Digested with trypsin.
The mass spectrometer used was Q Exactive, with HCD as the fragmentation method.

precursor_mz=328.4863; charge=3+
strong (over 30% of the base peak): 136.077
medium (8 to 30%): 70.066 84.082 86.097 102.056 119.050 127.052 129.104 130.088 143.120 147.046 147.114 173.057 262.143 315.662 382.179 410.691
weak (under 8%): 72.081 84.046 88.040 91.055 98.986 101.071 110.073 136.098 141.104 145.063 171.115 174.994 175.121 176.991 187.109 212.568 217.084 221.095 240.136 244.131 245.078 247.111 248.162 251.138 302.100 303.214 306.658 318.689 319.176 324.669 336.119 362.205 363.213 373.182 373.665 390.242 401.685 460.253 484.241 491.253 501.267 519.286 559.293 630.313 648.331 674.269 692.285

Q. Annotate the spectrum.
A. 84.046 [E-H2O immonium], 84.082 [K-NH3 immonium], 88.040 [D immonium], 102.056 [E immonium], 129.104 [y1-H2O], 130.088 [y1-NH3], 136.077 [Y immonium], 145.063 [int(GD-CO)], 147.114 [y1], 173.057 [int(GD)], 187.109 [y3-NH3^2+], 221.095 [b2], 244.131 [y2-H2O], 251.138 [y4-H2O^2+], 262.143 [y2], 302.100 [int(GDE)], 315.662 [y5-H2O^2+], 324.669 [y5^2+], 336.119 [b3], 373.182 [y6-H2O^2+], 373.665 [y6-NH3^2+], 382.179 [y6^2+], 390.242 [y3], 401.685 [y7-H2O^2+], 410.691 [y7^2+], 501.267 [y4-H2O], 519.286 [y4], 630.313 [y5-H2O], 648.331 [y5]

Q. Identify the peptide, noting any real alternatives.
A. YGDEEKDK
Estimated confidence: 0.99

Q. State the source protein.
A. Calreticulin (CALR, P27797), residues 57 to 64.